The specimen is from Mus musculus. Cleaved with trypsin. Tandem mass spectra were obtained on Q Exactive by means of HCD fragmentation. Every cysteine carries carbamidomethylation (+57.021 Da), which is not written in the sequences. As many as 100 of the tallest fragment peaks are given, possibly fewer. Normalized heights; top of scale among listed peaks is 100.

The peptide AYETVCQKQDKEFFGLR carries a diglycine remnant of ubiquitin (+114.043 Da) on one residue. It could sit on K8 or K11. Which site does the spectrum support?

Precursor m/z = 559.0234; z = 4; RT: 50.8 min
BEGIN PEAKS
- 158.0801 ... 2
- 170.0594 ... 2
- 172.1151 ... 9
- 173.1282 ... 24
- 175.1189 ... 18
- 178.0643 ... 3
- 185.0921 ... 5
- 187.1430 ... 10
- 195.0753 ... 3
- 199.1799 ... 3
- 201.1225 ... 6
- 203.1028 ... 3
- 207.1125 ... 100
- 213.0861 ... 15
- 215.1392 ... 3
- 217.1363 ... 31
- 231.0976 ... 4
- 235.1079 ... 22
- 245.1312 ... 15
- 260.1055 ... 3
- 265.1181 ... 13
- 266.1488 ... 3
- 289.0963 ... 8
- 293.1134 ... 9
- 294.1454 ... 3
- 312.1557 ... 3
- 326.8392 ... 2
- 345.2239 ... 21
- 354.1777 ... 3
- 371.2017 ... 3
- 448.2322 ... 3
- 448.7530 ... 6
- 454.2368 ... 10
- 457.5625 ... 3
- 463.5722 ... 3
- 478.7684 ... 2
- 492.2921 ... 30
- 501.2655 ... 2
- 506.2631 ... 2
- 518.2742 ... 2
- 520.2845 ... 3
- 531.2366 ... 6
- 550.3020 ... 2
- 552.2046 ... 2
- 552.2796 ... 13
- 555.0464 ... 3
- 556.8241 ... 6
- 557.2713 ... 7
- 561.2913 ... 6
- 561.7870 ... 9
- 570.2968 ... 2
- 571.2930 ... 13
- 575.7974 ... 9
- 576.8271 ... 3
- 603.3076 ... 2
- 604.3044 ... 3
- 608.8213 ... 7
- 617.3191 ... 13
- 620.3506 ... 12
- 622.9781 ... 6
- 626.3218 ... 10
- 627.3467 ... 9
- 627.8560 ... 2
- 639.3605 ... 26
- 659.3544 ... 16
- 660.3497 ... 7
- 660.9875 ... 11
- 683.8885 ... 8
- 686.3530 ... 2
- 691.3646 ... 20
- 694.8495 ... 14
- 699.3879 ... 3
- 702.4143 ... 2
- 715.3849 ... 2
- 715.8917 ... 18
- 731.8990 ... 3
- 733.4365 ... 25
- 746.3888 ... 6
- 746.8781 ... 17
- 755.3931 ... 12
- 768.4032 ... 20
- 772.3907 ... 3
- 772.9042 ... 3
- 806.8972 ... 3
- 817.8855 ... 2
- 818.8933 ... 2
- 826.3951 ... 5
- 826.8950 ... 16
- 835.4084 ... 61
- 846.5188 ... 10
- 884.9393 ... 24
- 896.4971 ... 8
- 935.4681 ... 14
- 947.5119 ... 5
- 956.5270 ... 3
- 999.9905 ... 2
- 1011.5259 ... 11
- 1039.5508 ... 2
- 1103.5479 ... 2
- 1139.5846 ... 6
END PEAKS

The modified site is K8, giving AYETVCQK[GG]QDKEFFGLR. K8 accounts for y7 at 896.4971, y8 at 1011.5259 and y9 at 1139.5846, which K11 cannot do.

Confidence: 99%
Ions assigned: {"y1 +R": 175.1189, "y3 +GL": 345.2239, "y4 +F": 492.2921, "y5 +F": 639.3605, "y6 +E": 768.4032, "y7 +K": 896.4971, "y7(2+)": 448.7530, "y8 +D": 1011.5259, "y8(2+)": 506.2631, "y9 +Q": 1139.5846, "y9(2+)": 570.2968, "y10(2+) +K[GG]": 691.3646, "y11(2+) +Q": 755.3931, "y12(2+) +C": 835.4084, "y12(3+)": 557.2713, "y13(2+) +V": 884.9393, "y14(2+) +T": 935.4681, "y15(2+) +E": 999.9905, "b2 +AY": 235.1079, "y9-H2O(2+)": 561.2913, "y9-NH3(2+)": 561.7870, "y11-H2O(2+)": 746.3888, "y11-NH3(2+)": 746.8781, "y12-NH3(2+)": 826.8950, "a2": 207.1125, "internal TV-CO": 173.1282, "internal TV": 201.1225, "internal ET-CO": 203.1028, "internal ET-H2O": 213.0861, "internal ET": 231.0976, "internal VC": 260.1055, "internal YE-CO": 265.1181, "internal CQ": 289.0963, "internal YE": 293.1134, "internal QK[GG]": 371.2017, "internal CQK[GG]": 531.2366, "internal KEFF": 552.2796}